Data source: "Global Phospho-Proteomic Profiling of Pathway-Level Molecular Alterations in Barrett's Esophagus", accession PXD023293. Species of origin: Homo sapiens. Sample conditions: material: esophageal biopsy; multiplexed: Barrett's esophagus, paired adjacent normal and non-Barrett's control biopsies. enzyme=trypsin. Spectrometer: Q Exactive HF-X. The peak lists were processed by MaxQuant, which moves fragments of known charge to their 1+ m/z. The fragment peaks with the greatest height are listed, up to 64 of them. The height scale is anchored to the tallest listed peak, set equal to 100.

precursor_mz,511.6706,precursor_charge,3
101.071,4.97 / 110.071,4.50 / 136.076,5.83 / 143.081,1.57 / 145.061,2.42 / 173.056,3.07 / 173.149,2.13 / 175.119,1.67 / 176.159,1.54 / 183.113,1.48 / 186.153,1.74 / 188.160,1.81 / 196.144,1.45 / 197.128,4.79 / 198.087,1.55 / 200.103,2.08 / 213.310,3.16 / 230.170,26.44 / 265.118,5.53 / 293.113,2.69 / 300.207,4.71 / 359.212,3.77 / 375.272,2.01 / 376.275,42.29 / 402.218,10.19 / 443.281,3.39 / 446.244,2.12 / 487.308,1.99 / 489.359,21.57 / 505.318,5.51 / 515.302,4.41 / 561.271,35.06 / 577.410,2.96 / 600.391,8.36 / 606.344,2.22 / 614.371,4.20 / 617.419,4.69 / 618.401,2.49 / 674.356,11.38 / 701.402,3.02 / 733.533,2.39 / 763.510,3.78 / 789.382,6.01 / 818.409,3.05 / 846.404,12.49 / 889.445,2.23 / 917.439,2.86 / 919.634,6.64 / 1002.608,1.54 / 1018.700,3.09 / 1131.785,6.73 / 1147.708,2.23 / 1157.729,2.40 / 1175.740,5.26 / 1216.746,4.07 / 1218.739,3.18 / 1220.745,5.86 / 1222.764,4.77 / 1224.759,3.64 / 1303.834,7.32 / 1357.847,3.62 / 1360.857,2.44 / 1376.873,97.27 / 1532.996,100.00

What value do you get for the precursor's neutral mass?
It is 1531.990 Da, since (m/z − 1.00728) × 3 gives that value.

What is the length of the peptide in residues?
Residues: 8.

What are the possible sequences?
1. [TMT6plex]-GDLVSVK[TMT6plex]K[TMT6plex] [99%]

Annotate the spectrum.
1533.00: p
376.28: y1
230.17: intact tag
402.22: b2
1131.79: y6
919.63: y4
515.30: b3
614.37: b4
1018.70: y5
701.40: b5
1157.73: b7
733.53: y2
487.31: a3

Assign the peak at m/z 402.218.
It is b2 at m/z 402.218: the first 2 residues (GD), charge 1+.

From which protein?
Large ribosomal subunit protein bL9m (MRPL9, Q9BYD2), residues 109 to 116.